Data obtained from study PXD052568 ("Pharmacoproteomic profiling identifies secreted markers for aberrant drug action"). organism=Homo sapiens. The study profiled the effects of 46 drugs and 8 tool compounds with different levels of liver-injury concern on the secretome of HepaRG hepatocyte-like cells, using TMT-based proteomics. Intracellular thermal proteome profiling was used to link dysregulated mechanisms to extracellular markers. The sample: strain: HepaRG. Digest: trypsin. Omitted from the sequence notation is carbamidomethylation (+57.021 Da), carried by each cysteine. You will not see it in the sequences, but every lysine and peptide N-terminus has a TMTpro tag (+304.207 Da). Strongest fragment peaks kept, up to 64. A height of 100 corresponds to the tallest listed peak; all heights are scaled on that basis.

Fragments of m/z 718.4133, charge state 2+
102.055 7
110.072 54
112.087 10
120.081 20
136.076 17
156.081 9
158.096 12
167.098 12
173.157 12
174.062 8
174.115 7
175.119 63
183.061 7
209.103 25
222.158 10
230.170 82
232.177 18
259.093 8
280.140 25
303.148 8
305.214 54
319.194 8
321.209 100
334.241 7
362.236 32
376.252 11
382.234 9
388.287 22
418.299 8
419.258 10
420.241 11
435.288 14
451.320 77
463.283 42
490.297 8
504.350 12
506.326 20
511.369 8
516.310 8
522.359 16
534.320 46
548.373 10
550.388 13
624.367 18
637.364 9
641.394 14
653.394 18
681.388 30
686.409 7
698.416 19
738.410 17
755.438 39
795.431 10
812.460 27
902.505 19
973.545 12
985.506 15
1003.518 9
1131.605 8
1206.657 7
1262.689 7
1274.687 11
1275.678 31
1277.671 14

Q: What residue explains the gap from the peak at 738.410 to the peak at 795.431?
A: Subtraction gives 57.021, which matches the residue mass of glycine (G) (57.021).

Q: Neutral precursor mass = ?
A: The value is 1434.812 Da, the product of (m/z − 1.00728) and 2.

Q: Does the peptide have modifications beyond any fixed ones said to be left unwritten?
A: Yes, it bears oxidation to kynurenine on W7.

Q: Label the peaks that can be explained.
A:
  451.320 y(1)
  641.394 y(2)
  698.416 y(3)
  755.438 y(4)
  902.505 y(5)
  973.545 y(6)
  362.236 b(1)
  463.283 b(2)
  534.320 b(3)
  681.388 b(4)
  738.410 b(5)
  795.431 b(6)
  985.506 b(7)
  624.367 y(2)-NH3
  516.310 b(3)-H2O
  334.241 a(1)
  435.288 a(2)
  506.326 a(3)
  653.394 a(4)
  120.081 immonium F
  305.214 cleaved tag

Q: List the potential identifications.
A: GTAFGGW(+3.99)K
P(correct): 90%

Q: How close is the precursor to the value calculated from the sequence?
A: The computed m/z is 718.4131; the error is therefore +0.3 ppm.